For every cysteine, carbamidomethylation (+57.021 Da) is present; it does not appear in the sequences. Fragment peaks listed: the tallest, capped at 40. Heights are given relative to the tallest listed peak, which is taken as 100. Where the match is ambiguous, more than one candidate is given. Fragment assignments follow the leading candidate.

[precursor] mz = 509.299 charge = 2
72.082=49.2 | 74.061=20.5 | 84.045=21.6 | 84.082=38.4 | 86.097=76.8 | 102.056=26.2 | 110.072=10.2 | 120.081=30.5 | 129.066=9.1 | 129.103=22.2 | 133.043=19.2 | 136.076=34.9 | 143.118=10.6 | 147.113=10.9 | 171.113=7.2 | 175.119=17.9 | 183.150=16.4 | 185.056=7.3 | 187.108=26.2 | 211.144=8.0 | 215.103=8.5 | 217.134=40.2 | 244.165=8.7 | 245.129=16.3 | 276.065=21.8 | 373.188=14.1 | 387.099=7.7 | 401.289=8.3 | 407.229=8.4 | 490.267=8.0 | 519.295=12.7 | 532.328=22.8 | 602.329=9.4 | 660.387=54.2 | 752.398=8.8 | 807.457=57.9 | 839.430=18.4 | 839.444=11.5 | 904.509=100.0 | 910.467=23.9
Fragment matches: 175.119 y1, 401.289 y3, 532.328 y4, 660.387 y5, 807.457 y6, 904.509 y7, 211.144 b2, 183.150 a2, 217.134 int(PF-CO), 245.129 int(PF), 373.188 int(PFQ), 84.045 imm Q-NH3, 86.097 imm L/I, 120.081 imm F
Top candidate: IPFQMLLR - almost certain, 99%
Modifications: none
Theoretical neutral mass: 1016.5841 Da
Share of listed intensity explained: 52%
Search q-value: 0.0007
From protein: Pyruvate carboxylase (SMACR_05967, A0A8S8ZUM7)
Residues: 610-617
Neutral mass: 1016.583 Da
Order not fixed by the main ion series: none

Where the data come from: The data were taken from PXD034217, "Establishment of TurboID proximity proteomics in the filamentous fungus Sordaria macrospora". Biological source: Sordaria macrospora. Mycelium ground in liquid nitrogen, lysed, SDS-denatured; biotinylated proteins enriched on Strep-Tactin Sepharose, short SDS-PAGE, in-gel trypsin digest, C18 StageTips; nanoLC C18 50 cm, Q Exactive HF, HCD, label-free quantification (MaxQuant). Sample conditions: material: mycelium; medium: Sordaria Westergaard's medium with 50 nM biotin and 40 mg/L arginine; time: 4 days growth; treatment: biotin boost 10 µM, 30 min; extract: biotin affinity purification (Strep-Tactin). Enzyme used for proteolysis: trypsin. Run on Q Exactive HF. Peaks come from MaxQuant's processed lists, in which most multiply charged fragments are given as 1+.